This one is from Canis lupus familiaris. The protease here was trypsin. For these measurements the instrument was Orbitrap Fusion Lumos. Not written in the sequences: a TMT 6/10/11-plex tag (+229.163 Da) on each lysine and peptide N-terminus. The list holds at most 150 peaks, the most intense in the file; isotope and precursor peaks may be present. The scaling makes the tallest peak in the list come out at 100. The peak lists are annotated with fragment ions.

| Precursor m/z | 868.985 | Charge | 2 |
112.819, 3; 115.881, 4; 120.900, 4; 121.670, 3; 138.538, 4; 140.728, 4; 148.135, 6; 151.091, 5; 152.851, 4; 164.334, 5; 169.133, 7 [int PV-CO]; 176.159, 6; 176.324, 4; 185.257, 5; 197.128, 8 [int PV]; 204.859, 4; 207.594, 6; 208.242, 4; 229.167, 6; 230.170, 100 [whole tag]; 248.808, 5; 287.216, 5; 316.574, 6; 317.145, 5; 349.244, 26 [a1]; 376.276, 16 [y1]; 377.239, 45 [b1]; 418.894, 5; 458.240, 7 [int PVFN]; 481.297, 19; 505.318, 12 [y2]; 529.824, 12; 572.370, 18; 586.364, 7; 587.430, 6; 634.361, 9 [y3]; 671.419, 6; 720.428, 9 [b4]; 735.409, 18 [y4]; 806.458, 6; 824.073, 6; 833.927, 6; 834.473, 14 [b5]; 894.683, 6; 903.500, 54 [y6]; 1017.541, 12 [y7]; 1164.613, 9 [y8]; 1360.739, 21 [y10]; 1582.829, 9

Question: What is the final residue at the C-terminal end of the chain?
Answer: Lysine, i.e. K.

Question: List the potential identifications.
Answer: FPVFNPATEEK
Estimated confidence: 0.99

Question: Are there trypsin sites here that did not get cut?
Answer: No missed sites.

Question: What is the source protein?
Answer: aldehyde dehydrogenase (NAD(+)) (ALDH1A1, A0A8C0RUB5), residues 38 to 48.

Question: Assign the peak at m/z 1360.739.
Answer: m/z 1360.739 is identified as y10, representing the last 10 residues (PVFNPATEEK), charge 1+.